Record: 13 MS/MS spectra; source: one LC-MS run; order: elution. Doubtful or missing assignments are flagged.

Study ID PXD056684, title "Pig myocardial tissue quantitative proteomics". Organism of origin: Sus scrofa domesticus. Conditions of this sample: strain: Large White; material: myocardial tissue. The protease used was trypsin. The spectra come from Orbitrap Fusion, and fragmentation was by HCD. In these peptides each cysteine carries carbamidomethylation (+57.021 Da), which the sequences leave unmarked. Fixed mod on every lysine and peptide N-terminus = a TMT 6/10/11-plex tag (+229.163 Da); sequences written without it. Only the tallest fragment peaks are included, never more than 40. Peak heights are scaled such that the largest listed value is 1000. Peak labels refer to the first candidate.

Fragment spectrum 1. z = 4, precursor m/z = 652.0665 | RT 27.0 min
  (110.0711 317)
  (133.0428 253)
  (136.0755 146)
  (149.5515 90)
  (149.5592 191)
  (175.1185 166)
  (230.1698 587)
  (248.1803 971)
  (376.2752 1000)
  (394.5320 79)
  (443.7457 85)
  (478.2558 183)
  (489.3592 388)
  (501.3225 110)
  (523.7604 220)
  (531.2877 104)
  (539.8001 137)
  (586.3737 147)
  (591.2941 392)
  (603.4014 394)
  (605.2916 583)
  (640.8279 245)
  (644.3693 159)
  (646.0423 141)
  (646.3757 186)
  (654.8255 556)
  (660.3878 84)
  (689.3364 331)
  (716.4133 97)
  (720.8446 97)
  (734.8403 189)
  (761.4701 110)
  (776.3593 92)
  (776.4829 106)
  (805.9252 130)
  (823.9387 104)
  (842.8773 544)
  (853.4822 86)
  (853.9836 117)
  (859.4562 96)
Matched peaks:
| m/z | ion |
|---|---|
| 376.28 | y1+ +K |
| 489.36 | y2+ +L |
| 603.40 | y3+ +N |
| 761.47 | y5+ +GT |
| 660.39 | b3+ +HRH |
| 443.75 | b5++ +PE |
| 523.76 | b6++ +C |
| 605.29 | b7++ +Y |
| 654.83 | b8++ +V |
| 734.84 | b9++ +C |
| 842.88 | b11++ +TD |
| 586.37 | y3-NH3+ |
| 776.36 | b10-H2O++ |
| 110.07 | imm H |
| 133.04 | imm C(cam) |
| 136.08 | imm Y |
| 230.17 | intact tag |
Suggested sequence: HRHPECYVCTDCGTNLK (0.99)
Calculated monoisotopic mass: 2604.2401 Da | Share of listed intensity explained: 57% | Stretches of unproven order: H1-H3, P4-E5, T10-D11, G13-T14

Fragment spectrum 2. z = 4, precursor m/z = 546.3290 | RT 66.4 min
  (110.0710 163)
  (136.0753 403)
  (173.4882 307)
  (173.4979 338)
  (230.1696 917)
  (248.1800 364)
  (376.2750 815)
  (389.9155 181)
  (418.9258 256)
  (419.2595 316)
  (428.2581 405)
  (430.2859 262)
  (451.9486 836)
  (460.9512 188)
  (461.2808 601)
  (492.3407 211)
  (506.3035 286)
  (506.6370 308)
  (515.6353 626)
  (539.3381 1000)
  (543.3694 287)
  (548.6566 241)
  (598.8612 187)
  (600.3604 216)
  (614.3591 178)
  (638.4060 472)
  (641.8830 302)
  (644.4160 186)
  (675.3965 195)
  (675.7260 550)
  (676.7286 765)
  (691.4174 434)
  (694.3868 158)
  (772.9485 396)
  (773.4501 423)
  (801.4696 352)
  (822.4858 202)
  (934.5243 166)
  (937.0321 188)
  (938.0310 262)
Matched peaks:
| m/z | ion |
|---|---|
| 376.28 | y1+ +K |
| 492.34 | y4++ +HLK |
| 430.29 | b2+ +VT |
| 543.37 | b3+ +L |
| 644.42 | b4+ +T |
| 110.07 | imm H |
| 230.17 | intact tag |
Suggested sequence: VTLTPEEEAHLKK (0.90)
Calculated monoisotopic mass: 2181.2978 Da | Share of listed intensity explained: 19% | Stretches of unproven order: V1-T2, P5-A9, H10-K12

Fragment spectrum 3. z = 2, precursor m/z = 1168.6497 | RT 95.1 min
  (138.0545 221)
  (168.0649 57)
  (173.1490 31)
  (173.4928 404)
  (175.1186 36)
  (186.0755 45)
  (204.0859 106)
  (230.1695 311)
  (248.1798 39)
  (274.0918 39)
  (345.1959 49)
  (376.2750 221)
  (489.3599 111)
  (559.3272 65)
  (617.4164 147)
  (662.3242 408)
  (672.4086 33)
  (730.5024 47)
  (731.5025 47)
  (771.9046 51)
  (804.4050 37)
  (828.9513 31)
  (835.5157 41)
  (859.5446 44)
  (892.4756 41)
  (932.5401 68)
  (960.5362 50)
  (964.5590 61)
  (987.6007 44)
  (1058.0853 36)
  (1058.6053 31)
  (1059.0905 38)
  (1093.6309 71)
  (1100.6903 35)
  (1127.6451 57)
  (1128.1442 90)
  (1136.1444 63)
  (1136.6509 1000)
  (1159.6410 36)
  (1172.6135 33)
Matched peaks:
| m/z | ion |
|---|---|
| 376.28 | y1+ +K |
| 489.36 | y2+ +L |
| 617.42 | y3+ +Q |
| 730.50 | y4+ +I |
| 859.54 | y5+ +E |
| 987.60 | y6+ +Q |
| 1100.69 | y7+ +L |
| 345.20 | b1+ +D |
| 960.54 | b4+ +EEK |
| 1172.61 | b6-CH4SO+ |
| 932.54 | a4+ |
| 1136.65 | precursor-CH4SO++ |
| 1159.64 | precursor-H2O++ |
| 230.17 | intact tag |
Suggested sequence: DEEKM(ox)ELQEIQLK (0.50) / DEEKM(ox)EIQEIQLK (0.50)
The sequence fits with Ile and with Leu.

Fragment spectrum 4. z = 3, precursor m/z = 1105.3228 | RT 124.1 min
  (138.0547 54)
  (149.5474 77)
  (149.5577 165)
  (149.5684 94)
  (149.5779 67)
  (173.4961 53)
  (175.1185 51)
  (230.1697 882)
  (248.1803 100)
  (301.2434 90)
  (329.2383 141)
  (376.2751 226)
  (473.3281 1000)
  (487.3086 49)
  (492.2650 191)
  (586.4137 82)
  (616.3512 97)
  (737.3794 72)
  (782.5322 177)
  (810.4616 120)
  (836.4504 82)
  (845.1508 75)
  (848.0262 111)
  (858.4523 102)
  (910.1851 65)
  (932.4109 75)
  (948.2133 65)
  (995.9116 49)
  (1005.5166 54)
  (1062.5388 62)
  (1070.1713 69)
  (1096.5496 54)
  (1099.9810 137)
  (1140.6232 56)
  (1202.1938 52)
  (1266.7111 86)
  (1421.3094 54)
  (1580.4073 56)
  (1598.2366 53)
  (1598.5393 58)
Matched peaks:
| m/z | ion |
|---|---|
| 376.28 | y1+ +K |
| 473.33 | y2+ +P |
| 586.41 | y3+ +I |
| 782.53 | y5+ +PV |
| 848.03 | y11++ |
| 1070.17 | y13++ +SK |
| 995.91 | y21+++ |
| 329.24 | b1+ +V |
| 487.31 | b3+ +SA |
| 616.35 | b4+ +E |
| 858.45 | b6+ +NQ |
| 1005.52 | b7+ +F |
| 1062.54 | b8+ +G |
| 810.46 | b11++ +ISK |
| 1202.19 | b16++ |
| 1266.71 | b17++ +E |
| 1421.31 | b20++ +PVI |
| 301.24 | a1+ |
| 230.17 | intact tag |
Suggested sequence: VSAENQFGISKPLKSEEPVIPK (0.99)
Calculated monoisotopic mass: 3312.9469 Da | Share of listed intensity explained: 67% | Stretches of unproven order: S2-A3, N5-Q6, S10-K11, P12-E16, P18-V19

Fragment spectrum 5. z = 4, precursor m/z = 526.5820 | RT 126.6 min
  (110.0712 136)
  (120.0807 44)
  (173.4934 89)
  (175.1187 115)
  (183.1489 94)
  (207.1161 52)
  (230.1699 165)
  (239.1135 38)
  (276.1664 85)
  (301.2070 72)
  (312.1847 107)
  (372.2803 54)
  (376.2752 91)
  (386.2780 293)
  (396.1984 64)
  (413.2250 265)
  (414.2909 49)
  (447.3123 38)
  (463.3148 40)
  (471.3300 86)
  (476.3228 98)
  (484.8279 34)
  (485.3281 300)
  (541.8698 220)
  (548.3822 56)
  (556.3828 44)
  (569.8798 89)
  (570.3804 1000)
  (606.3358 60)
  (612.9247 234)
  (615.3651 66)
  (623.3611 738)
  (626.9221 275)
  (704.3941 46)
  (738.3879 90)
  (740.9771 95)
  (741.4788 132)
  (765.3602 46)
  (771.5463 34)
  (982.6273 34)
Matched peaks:
| m/z | ion |
|---|---|
| 175.12 | y1+ +R |
| 276.17 | y2+ +T |
| 413.23 | y3+ +H |
| 207.12 | y3++ |
| 623.36 | y5+ +PL |
| 312.18 | y5++ |
| 738.39 | y6+ +D |
| 301.21 | b1+ +A |
| 414.29 | b2+ +I |
| 771.55 | b3+ +K |
| 386.28 | b3++ |
| 485.33 | b5++ +PT |
| 541.87 | b6++ +L |
| 570.38 | b7++ +G |
| 626.92 | b8++ +L |
| 740.98 | b10++ +ID |
| 396.20 | y3-NH3+ |
| 606.34 | y5-NH3+ |
| 476.32 | b5-H2O++ |
| 239.11 | int HT |
| 110.07 | imm H |
| 230.17 | intact tag |
| 741.48 | b10++ isotope |
Suggested sequence: AIKPTLGLIDPLHTR (0.99)
Calculated monoisotopic mass: 2102.2981 Da | Share of listed intensity explained: 79% | Stretches of unproven order: P4-T5, P11-L12

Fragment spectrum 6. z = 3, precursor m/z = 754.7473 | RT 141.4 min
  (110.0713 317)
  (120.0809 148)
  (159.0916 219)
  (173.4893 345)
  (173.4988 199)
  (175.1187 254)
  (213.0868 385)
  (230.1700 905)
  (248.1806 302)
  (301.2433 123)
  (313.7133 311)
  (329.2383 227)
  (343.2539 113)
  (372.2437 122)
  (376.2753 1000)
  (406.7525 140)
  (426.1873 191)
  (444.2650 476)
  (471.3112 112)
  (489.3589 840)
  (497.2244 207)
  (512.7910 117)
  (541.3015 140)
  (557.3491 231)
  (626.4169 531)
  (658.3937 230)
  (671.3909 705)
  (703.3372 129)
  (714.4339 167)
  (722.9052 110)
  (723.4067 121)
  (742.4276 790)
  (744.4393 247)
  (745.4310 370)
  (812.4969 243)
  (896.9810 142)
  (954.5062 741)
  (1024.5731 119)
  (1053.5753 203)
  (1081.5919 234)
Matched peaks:
| m/z | ion |
|---|---|
| 376.28 | y1+ +K |
| 489.36 | y2+ +L |
| 626.42 | y3+ +H |
| 313.71 | y3++ |
| 812.50 | y4+ +W |
| 406.75 | y4++ |
| 1024.57 | y6+ +PD |
| 512.79 | y6++ |
| 1081.59 | y7+ +G |
| 541.30 | y7++ |
| 329.24 | b1+ +V |
| 444.27 | b2+ +D |
| 557.35 | b3+ +I |
| 671.39 | b4+ +N |
| 742.43 | b5+ +A |
| 954.51 | b7+ +PD |
| 1053.58 | b8+ +V |
| 301.24 | a1+ |
| 714.43 | a5+ |
| 213.09 | int PD |
| 110.07 | imm H |
| 159.09 | imm W |
| 230.17 | intact tag |
Suggested sequence: VDINAPDVQGPDWHLK (0.99)
Calculated monoisotopic mass: 2261.2210 Da | Share of listed intensity explained: 73% | Stretches of unproven order: P6-D7, P11-D12

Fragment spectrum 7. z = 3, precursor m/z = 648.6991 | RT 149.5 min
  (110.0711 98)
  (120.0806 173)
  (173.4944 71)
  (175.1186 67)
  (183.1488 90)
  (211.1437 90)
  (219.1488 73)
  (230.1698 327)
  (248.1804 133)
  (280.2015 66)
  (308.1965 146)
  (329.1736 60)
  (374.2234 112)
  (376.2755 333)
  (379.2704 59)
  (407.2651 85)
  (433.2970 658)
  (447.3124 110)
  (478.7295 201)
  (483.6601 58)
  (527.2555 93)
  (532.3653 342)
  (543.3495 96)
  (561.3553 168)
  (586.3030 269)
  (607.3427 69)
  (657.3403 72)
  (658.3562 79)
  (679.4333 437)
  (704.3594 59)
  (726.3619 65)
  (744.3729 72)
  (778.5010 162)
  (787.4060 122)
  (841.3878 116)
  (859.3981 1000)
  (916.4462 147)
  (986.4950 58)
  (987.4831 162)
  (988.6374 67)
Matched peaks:
| m/z | ion |
|---|---|
| 376.28 | y1+ +K |
| 433.30 | y2+ +G |
| 532.37 | y3+ +V |
| 679.43 | y4+ +F |
| 778.50 | y5+ +V |
| 988.64 | y7+ +PL |
| 543.35 | y8++ +P |
| 374.22 | b2+ +GS |
| 586.30 | b4+ +PD |
| 657.34 | b5+ +A |
| 744.37 | b6+ +S |
| 859.40 | b7+ +D |
| 726.36 | b6-H2O+ |
| 841.39 | b7-H2O+ |
| 183.15 | int PL-CO |
| 211.14 | int PL |
| 308.20 | int PPL |
| 407.27 | int PPLV |
| 120.08 | imm F |
| 230.17 | intact tag |
Suggested sequence: GSPDASDPPLVFVGK (0.99)
Calculated monoisotopic mass: 1943.0770 Da | Share of listed intensity explained: 71% | Stretches of unproven order: G1-S2, P3-D4, P9-L10

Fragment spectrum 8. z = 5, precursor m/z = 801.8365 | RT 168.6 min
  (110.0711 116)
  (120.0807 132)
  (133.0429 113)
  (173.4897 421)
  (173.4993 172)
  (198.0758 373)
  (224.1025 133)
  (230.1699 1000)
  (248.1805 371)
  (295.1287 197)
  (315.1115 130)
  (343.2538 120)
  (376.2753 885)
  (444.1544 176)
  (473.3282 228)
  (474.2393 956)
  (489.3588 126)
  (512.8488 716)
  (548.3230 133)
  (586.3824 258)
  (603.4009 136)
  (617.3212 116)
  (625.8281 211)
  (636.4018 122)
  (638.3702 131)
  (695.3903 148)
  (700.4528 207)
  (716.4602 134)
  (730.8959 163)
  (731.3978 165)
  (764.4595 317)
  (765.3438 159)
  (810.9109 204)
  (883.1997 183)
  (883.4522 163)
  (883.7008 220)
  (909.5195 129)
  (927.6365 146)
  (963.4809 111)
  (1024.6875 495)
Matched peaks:
| m/z | ion |
|---|---|
| 376.28 | y1+ +K |
| 473.33 | y2+ +P |
| 927.64 | y4+ +PK |
| 1024.69 | y5+ +P |
| 512.85 | y5++ |
| 586.38 | y6++ +F |
| 716.46 | y8++ +FI |
| 636.40 | b4+ |
| 764.46 | b5+ +Q |
| 625.83 | b9++ |
| 730.90 | b11++ +PI |
| 810.91 | b12++ +C |
| 315.11 | int CPG |
| 444.15 | int PGCE |
| 110.07 | imm H |
| 120.08 | imm F |
| 133.04 | imm C(cam) |
| 230.17 | intact tag |
| 731.40 | b11++ isotope |
Suggested sequence: VGIHQPQTCPICPGCEVAGPSVFIFPPKPK (0.90)
Calculated monoisotopic mass: 4004.1447 Da | Share of listed intensity explained: 55% | Stretches of unproven order: V1-H4, P6-C9, P10-I11, P13-V22, F23-I24, P27-K28

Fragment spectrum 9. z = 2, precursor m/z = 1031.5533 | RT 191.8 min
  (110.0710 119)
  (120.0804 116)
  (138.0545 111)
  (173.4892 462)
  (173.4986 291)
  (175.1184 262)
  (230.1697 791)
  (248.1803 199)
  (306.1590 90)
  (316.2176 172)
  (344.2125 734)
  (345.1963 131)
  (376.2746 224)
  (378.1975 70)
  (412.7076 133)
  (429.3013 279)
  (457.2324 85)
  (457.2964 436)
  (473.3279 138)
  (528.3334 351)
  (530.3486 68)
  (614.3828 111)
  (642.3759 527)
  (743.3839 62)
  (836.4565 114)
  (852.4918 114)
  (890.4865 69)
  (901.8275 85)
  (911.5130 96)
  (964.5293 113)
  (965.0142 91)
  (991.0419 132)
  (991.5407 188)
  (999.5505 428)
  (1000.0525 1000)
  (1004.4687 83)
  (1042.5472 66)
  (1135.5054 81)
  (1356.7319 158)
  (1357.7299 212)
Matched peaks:
| m/z | ion |
|---|---|
| 175.12 | y1+ +R |
| 344.21 | b1+ +N |
| 457.30 | b2+ +I |
| 528.33 | b3+ +A |
| 642.38 | b4+ +N |
| 911.51 | b7+ +PTA |
| 1042.55 | b8+ +M |
| 1356.73 | y13-CH4SO+ |
| 316.22 | a1+ |
| 429.30 | a2+ |
| 614.38 | a4+ |
| 999.55 | precursor-CH4SO++ |
| 230.17 | intact tag |
| 1000.05 | precursor-CH4SO++ isotope |
| 1357.73 | y13-CH4SO+ isotope |
Suggested sequence: NIANPTAMLLSASNM(ox)LR (0.75) / NIANPTAM(ox)LLSASNMLR (0.15)
The site of the modification is ambiguous.

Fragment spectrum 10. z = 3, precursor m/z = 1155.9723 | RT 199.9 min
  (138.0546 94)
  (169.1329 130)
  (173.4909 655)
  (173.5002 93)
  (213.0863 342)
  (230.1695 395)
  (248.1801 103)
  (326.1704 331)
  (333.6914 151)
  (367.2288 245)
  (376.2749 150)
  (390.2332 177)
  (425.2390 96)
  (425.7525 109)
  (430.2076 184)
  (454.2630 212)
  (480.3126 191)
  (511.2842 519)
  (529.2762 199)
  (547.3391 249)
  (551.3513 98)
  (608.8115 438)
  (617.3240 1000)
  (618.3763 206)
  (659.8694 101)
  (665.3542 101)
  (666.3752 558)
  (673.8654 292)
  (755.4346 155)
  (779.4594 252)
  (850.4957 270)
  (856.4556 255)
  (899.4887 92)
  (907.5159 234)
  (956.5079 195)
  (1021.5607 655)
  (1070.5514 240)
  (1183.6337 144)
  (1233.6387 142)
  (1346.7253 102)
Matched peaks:
| m/z | ion |
|---|---|
| 376.27 | y1+ +K |
| 547.34 | y3+ +GN |
| 618.38 | y4+ +A |
| 755.43 | y5+ +H |
| 899.49 | y7+ +GS |
| 956.51 | y8+ +G |
| 1070.55 | y9+ +N |
| 1183.63 | y10+ +I |
| 856.46 | y15++ |
| 367.23 | b1+ +H |
| 480.31 | b2+ +I |
| 551.35 | b3+ +A |
| 666.38 | b4+ +D |
| 333.69 | b4++ |
| 779.46 | b5+ +L |
| 390.23 | b5++ |
| 850.50 | b6+ +A |
| 425.75 | b6++ |
| 907.52 | b7+ +G |
| 454.26 | b7++ |
| 1021.56 | b8+ +N |
| 511.28 | b8++ |
| 1233.64 | b10+ +PD |
| 617.32 | b10++ |
| 1346.73 | b11+ +L |
| 673.87 | b11++ |
| 608.81 | b10-NH3++ |
| 665.35 | b11-NH3++ |
| 213.09 | int PD |
| 326.17 | int PDL |
| 425.24 | int PDLV |
| 430.21 | int PAFN |
| 529.28 | int PAFNV |
| 230.17 | intact tag |
Suggested sequence: HIADLAGNPDLVLPVPAFNVINGGSHAGNK (0.99)
Calculated monoisotopic mass: 3464.8934 Da | Share of listed intensity explained: 88% | Stretches of unproven order: P9-D10, V12-V15, P16-V20, G24-S25, G28-N29

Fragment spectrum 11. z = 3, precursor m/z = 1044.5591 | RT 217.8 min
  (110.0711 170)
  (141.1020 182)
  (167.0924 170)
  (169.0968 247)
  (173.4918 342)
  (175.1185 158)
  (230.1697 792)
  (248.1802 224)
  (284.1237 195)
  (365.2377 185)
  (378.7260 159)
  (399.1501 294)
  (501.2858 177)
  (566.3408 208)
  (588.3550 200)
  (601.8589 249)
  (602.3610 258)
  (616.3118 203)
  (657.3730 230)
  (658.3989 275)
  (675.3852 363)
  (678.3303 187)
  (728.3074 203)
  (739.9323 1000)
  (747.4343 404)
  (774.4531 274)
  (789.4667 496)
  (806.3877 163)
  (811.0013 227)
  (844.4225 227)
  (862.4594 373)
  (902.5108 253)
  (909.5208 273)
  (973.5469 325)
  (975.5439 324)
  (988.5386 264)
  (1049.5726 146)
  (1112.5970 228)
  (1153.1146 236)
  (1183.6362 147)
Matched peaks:
| m/z | ion |
|---|---|
| 909.52 | y6+ |
| 501.29 | b3+ +GVD |
| 616.31 | b4+ +D |
| 844.42 | b6+ +LD |
| 230.17 | intact tag |
Suggested sequence: GVDDLDFFIGDEAIEKPTYATK (0.60) / something unlisted (0.40)

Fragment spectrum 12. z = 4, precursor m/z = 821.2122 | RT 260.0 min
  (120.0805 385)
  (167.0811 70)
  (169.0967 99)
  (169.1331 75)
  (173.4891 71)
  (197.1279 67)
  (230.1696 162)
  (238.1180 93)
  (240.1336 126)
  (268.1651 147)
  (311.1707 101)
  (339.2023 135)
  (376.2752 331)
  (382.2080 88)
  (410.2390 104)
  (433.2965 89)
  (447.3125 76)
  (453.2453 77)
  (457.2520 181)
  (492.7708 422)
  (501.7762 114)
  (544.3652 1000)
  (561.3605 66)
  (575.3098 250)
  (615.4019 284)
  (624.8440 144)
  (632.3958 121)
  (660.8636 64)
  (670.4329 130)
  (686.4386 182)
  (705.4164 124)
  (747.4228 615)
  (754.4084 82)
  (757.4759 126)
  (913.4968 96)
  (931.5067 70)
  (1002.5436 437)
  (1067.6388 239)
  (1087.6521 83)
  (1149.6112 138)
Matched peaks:
| m/z | ion |
|---|---|
| 376.28 | y1+ +K |
| 447.31 | y2+ +A |
| 544.37 | y3+ +P |
| 615.40 | y4+ +A |
| 686.44 | y5+ +A |
| 757.48 | y6+ +A |
| 1067.64 | y10+ |
| 561.36 | b3+ +AFL |
| 632.40 | b4+ +A |
| 747.42 | b5+ +D |
| 931.51 | b7+ +PS |
| 1002.54 | b8+ +A |
| 1149.61 | b9+ +F |
| 913.50 | b7-H2O+ |
| 169.10 | int AP |
| 169.13 | int PV-CO |
| 197.13 | int PV |
| 240.13 | int AAP |
| 268.17 | int APV |
| 311.17 | int AAAP |
| 339.20 | int AAPV |
| 382.21 | int PAAAA |
| 410.24 | int PVAAA |
| 453.25 | int PAAAAA |
| 120.08 | imm F |
| 230.17 | intact tag |
Suggested sequence: AFLADPSAFVAAAPVAAATTAAPAAAAAAPAK (0.90)
Calculated monoisotopic mass: 3280.8225 Da | Share of listed intensity explained: 74% | Stretches of unproven order: A1-L3, P6-S7, V10-A22, P23-A26

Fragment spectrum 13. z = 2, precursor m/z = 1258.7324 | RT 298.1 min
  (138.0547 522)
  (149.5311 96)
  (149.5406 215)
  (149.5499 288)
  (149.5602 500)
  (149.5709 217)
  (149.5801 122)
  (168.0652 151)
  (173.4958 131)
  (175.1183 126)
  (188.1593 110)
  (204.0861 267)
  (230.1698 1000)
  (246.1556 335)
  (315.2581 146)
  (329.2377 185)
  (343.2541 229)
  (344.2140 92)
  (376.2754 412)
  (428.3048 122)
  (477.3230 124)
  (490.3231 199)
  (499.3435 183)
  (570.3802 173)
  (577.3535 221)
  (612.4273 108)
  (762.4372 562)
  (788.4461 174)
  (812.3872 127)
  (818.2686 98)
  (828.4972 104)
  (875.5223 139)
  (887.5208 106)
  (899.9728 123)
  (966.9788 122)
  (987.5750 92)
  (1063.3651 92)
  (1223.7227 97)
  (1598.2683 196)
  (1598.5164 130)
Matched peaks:
| m/z | ion |
|---|---|
| 376.28 | y1+ +K |
| 477.32 | y2+ +T |
| 762.44 | y5+ +PGM |
| 875.52 | y6+ +L |
| 343.25 | b1+ +I |
| 490.32 | b2+ +F |
| 577.35 | b3+ +S |
| 788.45 | b5+ +PN |
| 887.52 | b6+ +V |
| 315.26 | a1+ |
| 230.17 | intact tag |
Suggested sequence: IFSPNVVNLTLVDLPGMTK (0.99)
Calculated monoisotopic mass: 2515.4490 Da | Share of listed intensity explained: 39% | Stretches of unproven order: P4-N5, V7-D13, P15-M17